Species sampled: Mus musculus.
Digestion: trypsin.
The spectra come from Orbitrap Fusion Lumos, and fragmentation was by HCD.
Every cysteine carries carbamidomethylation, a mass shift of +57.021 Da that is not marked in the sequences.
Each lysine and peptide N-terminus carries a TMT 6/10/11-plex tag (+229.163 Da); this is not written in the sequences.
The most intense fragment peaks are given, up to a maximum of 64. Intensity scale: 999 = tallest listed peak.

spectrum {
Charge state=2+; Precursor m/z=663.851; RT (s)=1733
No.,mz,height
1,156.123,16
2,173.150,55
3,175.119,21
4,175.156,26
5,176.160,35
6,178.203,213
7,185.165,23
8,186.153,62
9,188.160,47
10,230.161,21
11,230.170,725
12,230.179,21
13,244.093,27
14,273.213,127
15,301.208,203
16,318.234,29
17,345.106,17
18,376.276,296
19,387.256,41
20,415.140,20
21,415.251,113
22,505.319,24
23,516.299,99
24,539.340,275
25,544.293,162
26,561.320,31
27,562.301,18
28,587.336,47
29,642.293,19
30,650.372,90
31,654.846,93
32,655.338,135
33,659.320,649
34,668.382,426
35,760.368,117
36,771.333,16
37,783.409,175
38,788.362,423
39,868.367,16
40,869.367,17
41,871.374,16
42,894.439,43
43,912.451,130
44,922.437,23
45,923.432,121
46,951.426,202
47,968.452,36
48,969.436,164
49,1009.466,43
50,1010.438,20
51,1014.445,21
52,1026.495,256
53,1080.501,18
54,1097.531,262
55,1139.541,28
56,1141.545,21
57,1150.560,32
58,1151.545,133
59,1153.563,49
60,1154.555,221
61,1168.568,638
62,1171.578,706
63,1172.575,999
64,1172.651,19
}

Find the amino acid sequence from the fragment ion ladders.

The precursor sits at m/z 663.851 with charge 2+, so the neutral mass is 1325.687 Da.

Series: y; read from: C-terminus; start: water plus a proton (19.018):
y1 376.276: +357.258 = K(+229.16)
y2 539.340: +163.064 = Y
y3 668.382: +129.042 = E
y4 783.409: +115.027 = D
y5 912.451: +129.042 = E
y6 1026.495: +114.044 = N
How far from the last y ion to MH+? 300.20 = A with the terminal +229.16

In the b series, reading runs from the N-terminus and begins at a proton (1.007):
b1 301.208: +300.201 = A with the terminal +229.16
b2 415.251: +114.043 = N
b3 544.293: +129.042 = E
b4 659.320: +115.027 = D
b5 788.362: +129.042 = E
b6 951.426: +163.064 = Y
Spacing between the final b ion and MH+ minus water: 357.26 = K(+229.16)

The peptide comes out as ANEDEYK, calculated mass 1325.687 Da.

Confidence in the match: secure
Fragment matches: {"cleaved tag": 230.170, "b4": 659.320, "y3": 668.382, "b5": 788.362, "y1": 376.276, "y2": 539.340, "y6": 1026.495, "b1": 301.208, "b6": 951.426, "y4": 783.409, "b3": 544.293, "precursor-NH3 2+": 655.338, "y5": 912.451, "a1": 273.213, "a6": 923.432, "a5": 760.368, "b2": 415.251, "a3": 516.299, "precursor-H2O 2+": 654.846, "y3-H2O": 650.372, "y6-NH3": 1009.466, "y5-H2O": 894.439, "a2": 387.256, "internal NE": 244.093, "b4-NH3": 642.293, "b5-NH3": 771.333}